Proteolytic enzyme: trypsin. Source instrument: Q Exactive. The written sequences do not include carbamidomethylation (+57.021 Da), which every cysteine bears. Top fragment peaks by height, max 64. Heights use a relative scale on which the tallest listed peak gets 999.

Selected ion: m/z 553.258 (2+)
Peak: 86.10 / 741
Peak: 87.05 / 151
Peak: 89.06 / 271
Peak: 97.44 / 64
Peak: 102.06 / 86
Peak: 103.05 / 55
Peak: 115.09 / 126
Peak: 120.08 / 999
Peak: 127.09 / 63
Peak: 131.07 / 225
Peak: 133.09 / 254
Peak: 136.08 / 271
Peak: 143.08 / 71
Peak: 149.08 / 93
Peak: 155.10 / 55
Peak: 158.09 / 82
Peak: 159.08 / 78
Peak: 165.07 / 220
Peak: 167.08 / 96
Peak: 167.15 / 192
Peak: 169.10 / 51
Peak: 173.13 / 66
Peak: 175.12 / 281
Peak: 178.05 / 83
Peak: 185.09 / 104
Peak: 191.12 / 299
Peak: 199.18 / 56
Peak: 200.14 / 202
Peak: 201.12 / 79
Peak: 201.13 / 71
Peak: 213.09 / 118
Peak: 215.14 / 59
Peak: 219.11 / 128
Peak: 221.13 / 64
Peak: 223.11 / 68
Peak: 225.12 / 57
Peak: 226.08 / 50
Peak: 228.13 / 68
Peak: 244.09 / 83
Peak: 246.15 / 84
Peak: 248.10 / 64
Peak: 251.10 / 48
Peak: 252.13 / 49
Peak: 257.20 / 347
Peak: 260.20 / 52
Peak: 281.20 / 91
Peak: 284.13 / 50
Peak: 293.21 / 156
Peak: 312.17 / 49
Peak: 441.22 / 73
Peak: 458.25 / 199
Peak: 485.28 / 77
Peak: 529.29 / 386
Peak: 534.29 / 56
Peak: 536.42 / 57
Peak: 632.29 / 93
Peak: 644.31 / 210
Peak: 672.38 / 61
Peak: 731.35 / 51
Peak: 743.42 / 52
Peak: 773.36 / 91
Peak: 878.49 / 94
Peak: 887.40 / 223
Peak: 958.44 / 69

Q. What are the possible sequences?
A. FANEDAPWR, 99%

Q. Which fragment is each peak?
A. 102.06 [imm(E)] | 120.08 [imm(F)] | 158.09 [y1-NH3] | 175.12 [y1] | 191.12 [a2] | 219.11 [b2] | 441.22 [y3-NH3] | 458.25 [y3] | 529.29 [y4] | 644.31 [y5] | 773.36 [y6] | 887.40 [y7] | 958.44 [y8]

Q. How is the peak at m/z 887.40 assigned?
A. That peak, m/z 887.40, is y7: the last 7 residues (NEDAPWR), charge 1+.

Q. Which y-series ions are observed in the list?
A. y1, y3, y4, y5, y6, y7 and y8.

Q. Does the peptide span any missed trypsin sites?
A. No.

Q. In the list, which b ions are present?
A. b2.